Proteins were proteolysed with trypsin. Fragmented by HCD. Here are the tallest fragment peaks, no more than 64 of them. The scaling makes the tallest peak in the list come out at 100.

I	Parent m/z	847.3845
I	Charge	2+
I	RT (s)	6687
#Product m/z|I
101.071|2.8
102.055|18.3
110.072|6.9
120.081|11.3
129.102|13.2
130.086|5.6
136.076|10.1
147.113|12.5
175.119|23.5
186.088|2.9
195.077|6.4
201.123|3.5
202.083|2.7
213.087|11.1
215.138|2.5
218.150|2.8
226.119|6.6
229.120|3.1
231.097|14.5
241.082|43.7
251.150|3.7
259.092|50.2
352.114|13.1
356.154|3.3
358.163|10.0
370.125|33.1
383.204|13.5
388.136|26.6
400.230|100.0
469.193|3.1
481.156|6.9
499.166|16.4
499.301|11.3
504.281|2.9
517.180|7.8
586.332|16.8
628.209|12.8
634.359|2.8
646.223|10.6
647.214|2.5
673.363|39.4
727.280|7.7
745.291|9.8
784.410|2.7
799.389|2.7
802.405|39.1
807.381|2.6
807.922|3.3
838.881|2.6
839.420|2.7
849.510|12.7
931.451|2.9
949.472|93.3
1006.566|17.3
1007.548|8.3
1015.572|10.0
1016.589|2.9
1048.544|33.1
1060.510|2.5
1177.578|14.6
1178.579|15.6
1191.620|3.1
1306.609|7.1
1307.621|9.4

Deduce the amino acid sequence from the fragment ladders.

For precursor m/z 847.3845 and charge 2+: neutral mass 1692.754 Da.

Beginning at water plus a proton (19.018), read the y ions from the C-terminus:
y1 175.119: +156.101 = R
y3 400.230: +225.111 = a gap consistent with P + Q
y4 499.301: +99.071 = V
y5 586.332: +87.031 = S
y6 673.363: +87.031 = S
y7 802.405: +129.042 = E
y8 949.472: +147.067 = F
y9 1048.544: +99.072 = V
y10 1177.578: +129.034 = E
Delta mass, final y ion to intact peptide (MH+): 516.18 = residues not identified by this step

With a proton (1.007) as the starting point, the b ladder from the N-terminus reads:
b2 259.092: +258.085 = perhaps E + E
b3 388.136: +129.044 = E
b4 517.180: +129.044 = E
b5 646.223: +129.043 = E
b6 745.291: +99.068 = V

The steps fix <gap 258.085>EEEVFESSV<gap 225.111>R, where a mass stands for residues that they leave open.

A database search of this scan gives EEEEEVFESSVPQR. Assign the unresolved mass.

258.085 Da is EE, whose residues add up to 258.085.
225.111 Da is PQ, whose residues add up to 225.111.
Peptide mass: 1692.748 Da (calculated).

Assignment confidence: 0.99
Peak assignments: y1 at 175.119, y3 at 400.230, y4 at 499.301, y5 at 586.332, y6 at 673.363, y7 at 802.405, y8 at 949.472, y9 at 1048.544, y10 at 1177.578, b2 at 259.092, b3 at 388.136, b4 at 517.180, b5 at 646.223, b6 at 745.291, y3-NH3 at 383.204, b2-H2O at 241.082, b3-H2O at 370.125, b4-H2O at 499.166, b5-H2O at 628.209, b6-H2O at 727.280, a1 at 102.055, a2 at 231.097, internal-EV-CO at 201.123, internal-PQ at 226.119, internal-EV at 229.120, internal-EEV at 358.163, Imm-Q at 101.071, Imm-F at 120.081, y10 M+1 at 1178.579